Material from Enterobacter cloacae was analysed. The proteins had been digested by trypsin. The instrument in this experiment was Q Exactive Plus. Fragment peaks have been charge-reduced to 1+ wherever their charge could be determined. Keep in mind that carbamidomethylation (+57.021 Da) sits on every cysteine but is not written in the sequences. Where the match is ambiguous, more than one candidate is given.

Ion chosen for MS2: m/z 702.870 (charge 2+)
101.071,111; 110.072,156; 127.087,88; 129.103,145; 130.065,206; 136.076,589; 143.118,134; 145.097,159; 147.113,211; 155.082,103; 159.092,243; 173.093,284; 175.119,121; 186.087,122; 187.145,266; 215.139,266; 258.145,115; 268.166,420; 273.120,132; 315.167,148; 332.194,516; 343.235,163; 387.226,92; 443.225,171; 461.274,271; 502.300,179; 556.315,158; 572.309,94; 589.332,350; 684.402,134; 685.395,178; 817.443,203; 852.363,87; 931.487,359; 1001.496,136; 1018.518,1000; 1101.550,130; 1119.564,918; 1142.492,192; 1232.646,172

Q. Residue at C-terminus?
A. K, that is, lysine.

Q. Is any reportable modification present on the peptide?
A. Nope.

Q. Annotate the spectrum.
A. 147.113 [y1 +K], 461.274 [y4 +NSL], 589.332 [y5 +Q], 817.443 [y7 +DL], 931.487 [y8 +N], 1018.518 [y9 +S], 1119.564 [y10 +T], 1232.646 [y11 +L], 173.093 [b2 +AT], 387.226 [b4 +LT], 129.103 [y1-H2O], 572.309 [y5-NH3], 684.402 [y6-H2O], 685.395 [y6-NH3], 1001.496 [y9-NH3], 1101.550 [y10-H2O], 155.082 [b2-H2O], 268.166 [b3-H2O], 145.097 [a2], 187.145 [TL-CO internal], 215.139 [TL internal], 315.167 [NSL internal], 443.225 [LQNS internal], 101.071 [immonium Q]

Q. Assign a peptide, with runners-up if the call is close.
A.
  ATLTSNDLQNSLK [very strong]

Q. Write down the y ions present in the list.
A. y1, y4, y5, y7, y8, y9, y10 and y11.

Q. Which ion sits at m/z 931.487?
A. The identity of the m/z 931.487 peak is y8: the last 8 residues (NDLQNSLK), charge 1+.

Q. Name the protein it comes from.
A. Amidohydrolase (HWQ14_17550, A0A7H8UHP5), residues 335 to 347.

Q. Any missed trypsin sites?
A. No.